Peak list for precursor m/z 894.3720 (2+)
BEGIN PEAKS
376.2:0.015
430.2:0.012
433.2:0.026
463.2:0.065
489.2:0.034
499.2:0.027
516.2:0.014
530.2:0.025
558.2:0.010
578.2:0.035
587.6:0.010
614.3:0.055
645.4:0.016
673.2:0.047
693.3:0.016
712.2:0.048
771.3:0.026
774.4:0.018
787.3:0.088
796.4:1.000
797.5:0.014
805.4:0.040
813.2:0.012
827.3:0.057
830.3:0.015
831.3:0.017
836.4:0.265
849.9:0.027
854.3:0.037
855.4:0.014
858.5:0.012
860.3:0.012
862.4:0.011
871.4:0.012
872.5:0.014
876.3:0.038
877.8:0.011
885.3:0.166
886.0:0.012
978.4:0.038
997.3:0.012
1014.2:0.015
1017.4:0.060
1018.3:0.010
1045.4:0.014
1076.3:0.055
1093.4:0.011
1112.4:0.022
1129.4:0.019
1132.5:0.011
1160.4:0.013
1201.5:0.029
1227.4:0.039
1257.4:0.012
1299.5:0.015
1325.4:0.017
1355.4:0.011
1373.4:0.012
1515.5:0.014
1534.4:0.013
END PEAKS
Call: [TMT6plex]-SLS[Phospho]DSES[Phospho]DDSK[TMT6plex] (confidence 80%); [TMT6plex]-S[Phospho]LSDSES[Phospho]DDSK[TMT6plex] (confidence 15%)
The fragments leave the site open.
From protein: Chromobox protein homolog 3 (CBX3, Q13185)
Protein's organism: Homo sapiens
Assignments under the best match: 463.2: y2 | 499.2: b3-98 | 578.2: y3 | 614.3: b4-98 | 712.2: b4 | 771.3: a5 | 830.3: b6-98 | 885.3: parent-18(2+) | 978.4: y7-98 | 997.3: b7-98 | 1076.3: y7 | 1093.4: y8-98 | 1112.4: b8-98 | 1227.4: b9-98 | 1373.4: y10-98

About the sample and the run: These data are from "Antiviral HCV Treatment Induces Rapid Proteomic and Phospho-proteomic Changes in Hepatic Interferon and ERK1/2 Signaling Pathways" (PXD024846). Taxon: Homo sapiens. Experimental condition: material: liver biopsy; clinical group: chronic hepatitis C virus infection; treatment: before and after direct-acting antiviral therapy mixed in TMT plex. Instrument for these spectra: Orbitrap Fusion. The fragment scans are low resolution (about ±0.5 m/z).